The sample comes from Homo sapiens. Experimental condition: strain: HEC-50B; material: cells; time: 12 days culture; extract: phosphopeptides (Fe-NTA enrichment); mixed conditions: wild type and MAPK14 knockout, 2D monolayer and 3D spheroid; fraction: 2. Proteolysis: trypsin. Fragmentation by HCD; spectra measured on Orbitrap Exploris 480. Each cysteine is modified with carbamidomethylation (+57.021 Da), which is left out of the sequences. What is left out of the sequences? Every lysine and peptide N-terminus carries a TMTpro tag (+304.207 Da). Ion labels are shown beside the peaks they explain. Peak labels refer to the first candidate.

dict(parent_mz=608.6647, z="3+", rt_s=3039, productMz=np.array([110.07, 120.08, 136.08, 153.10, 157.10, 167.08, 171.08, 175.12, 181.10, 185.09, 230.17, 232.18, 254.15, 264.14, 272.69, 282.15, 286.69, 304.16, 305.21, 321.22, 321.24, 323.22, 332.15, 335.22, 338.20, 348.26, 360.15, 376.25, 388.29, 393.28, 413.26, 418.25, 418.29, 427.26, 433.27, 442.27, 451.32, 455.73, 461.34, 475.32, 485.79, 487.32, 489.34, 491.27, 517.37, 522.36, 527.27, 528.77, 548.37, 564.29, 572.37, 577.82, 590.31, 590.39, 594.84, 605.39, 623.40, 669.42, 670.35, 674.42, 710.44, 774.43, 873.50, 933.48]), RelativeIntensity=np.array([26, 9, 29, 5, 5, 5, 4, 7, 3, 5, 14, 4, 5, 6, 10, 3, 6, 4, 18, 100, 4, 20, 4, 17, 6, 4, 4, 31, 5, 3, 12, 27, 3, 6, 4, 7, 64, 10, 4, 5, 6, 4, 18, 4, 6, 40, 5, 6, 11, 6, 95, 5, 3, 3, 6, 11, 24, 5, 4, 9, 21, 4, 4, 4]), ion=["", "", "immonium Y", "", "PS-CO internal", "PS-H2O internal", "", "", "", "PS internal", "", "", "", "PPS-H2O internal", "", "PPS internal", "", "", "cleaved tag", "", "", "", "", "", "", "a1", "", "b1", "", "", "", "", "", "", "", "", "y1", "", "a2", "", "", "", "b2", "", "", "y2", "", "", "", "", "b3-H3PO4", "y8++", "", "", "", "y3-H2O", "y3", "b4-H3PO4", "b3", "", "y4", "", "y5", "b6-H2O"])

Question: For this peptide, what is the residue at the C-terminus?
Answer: Lysine [K].

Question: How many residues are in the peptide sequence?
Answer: Peptide length = 11 residues.

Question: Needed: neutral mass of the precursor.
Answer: 1822.972 Da; that is (m/z − 1.00728) times 3.

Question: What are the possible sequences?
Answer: ALT[Phospho]PPSYSTAK
Est. probability: 99%
Not ruled out: none close

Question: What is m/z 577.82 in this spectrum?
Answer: m/z 577.82 is y8++: the last 8 residues (PPSYSTAK), charge 2+.